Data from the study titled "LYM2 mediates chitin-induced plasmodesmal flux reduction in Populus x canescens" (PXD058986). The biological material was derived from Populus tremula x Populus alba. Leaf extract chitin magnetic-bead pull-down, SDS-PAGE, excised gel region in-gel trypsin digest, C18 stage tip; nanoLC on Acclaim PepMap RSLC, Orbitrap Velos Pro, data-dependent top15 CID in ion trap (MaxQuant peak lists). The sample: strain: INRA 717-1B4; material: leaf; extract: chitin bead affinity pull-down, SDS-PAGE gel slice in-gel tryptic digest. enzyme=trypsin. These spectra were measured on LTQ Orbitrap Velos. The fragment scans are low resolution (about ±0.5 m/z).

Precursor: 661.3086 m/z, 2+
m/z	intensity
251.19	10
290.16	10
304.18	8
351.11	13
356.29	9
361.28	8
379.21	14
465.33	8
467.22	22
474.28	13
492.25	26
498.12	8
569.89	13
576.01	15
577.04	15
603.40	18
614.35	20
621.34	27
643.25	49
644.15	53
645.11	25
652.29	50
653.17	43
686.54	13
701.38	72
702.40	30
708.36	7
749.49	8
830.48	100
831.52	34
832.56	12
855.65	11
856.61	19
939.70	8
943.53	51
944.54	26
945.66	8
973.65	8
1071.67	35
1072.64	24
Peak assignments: 304.18 = y(2), 467.22 = y(3), 614.35 = y(4), 701.38 = y(5), 830.48 = y(6), 943.53 = y(7), 1071.67 = y(9), 251.19 = b(2), 379.21 = b(4), 492.25 = b(5), 621.34 = b(6), 708.36 = b(7), 290.16 = b(3)-H2O, 361.28 = b(4)-H2O, 474.28 = b(5)-H2O, 603.40 = b(6)-H2O, 351.11 = y(5)++ or a(4), 652.29 = precursor-H2O++, 702.40 = y(5) isotope, 831.52 = y(6) isotope, 944.54 = y(7) isotope, 1072.64 = y(9) isotope
Match: YSGALESFYER
How sure: 99%
Molecular formula: C60H84N14O20; Precursor mass error: +3.0 ppm; Explained intensity: 66%; Backbone bonds with an ion: 7 of 10; Measured neutral mass: 1320.603 Da; Residues whose order the peaks leave open: Y1-S2, G3-A4, E10-R11